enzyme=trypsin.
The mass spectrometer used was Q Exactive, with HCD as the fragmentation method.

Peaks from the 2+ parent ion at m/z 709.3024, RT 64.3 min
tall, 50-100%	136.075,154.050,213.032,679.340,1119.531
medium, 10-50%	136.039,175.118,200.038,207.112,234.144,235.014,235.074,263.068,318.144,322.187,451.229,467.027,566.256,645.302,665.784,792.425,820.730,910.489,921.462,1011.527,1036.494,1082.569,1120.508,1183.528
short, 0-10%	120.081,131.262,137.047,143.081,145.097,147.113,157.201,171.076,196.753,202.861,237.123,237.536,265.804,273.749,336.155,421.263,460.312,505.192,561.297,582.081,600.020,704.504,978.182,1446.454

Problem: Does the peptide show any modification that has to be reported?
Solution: Yes. Modification list: oxidation on M2 and oxidation on M3.

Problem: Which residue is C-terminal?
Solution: Arginine, R.

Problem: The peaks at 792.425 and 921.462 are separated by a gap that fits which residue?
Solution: The spacing comes out at 129.037. That corresponds to glutamate (E), residue mass 129.043.

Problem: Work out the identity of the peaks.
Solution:
120.081 → immonium F
171.076 → b2-CH4SO
175.118 → y1
235.074 → b2
322.187 → y2
451.229 → y3
505.192 → int M(+15.99)DEL
566.256 → y4
665.784 → y10(2+)
679.340 → y5
792.425 → y6
921.462 → y7
1036.494 → y8
1119.531 → y9-CH4SO
1183.528 → y9

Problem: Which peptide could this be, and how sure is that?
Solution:
1. SM(+15.99)M(+15.99)DELIDEFR (0.99)

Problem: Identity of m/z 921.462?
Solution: The ion at m/z 921.462 is y7, corresponding to the last 7 residues (ELIDEFR), charge 1+.

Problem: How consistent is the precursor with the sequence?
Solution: Referenced to the computed m/z of 709.3023, the error is +0.1 ppm.